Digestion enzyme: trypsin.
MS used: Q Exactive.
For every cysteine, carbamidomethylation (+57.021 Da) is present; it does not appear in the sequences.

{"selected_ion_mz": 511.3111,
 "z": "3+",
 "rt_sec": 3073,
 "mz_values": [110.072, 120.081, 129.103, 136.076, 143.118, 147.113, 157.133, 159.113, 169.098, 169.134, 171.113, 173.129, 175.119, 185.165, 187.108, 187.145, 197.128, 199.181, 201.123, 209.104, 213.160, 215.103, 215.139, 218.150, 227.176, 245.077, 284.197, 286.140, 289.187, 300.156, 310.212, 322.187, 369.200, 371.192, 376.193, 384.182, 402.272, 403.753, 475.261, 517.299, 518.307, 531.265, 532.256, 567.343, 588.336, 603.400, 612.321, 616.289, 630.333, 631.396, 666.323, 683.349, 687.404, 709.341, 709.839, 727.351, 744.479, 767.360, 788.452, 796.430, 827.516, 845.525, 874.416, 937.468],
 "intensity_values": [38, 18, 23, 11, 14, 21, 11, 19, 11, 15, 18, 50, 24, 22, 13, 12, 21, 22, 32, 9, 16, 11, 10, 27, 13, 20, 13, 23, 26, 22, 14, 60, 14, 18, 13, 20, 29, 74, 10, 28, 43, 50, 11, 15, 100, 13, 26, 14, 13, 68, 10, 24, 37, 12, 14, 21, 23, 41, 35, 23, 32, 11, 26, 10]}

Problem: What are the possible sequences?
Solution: IAHPVLLTVADLAAK, 99%

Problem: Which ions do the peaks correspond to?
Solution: {"y1": 147.113, "y2": 218.150, "y3": 289.187, "y4": 402.272, "y5": 517.299, "y6": 588.336, "y7": 687.404, "y8": 788.452, "b3": 322.187, "b5": 518.307, "b6": 631.396, "b7": 744.479, "b8": 845.525, "y1-H2O": 129.103, "y2-NH3": 201.123, "b8-H2O": 827.516, "a2": 157.133, "a6": 603.400, "int(VA-CO)": 143.118, "int(PV-CO)": 169.134, "int(VA)": 171.113, "int(VL-CO)": 185.165, "int(LT-CO)": 187.145, "int(PV)": 197.128, "int(LL-CO)": 199.181, "int(AH)": 209.104, "int(VL)": 213.160, "int(LT)": 215.139, "int(LL)": 227.176, "int(VAD)": 286.140, "int(ADL)": 300.156, "int(PVL)": 310.212, "int(ADLA)": 371.192, "immonium H": 110.072}

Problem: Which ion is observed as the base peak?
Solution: m/z: 588.336 | Ion: y6 | Description: the last 6 residues (ADLAAK), charge 1+

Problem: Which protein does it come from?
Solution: Oxidoreductase molybdopterin-binding domain-containing protein (FRAAL2167, Q0RNS0), residues 66 to 80.

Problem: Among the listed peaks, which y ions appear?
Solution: y1, y2, y3, y4, y5, y6, y7 and y8.

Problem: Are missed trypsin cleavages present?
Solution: Missed sites: 0.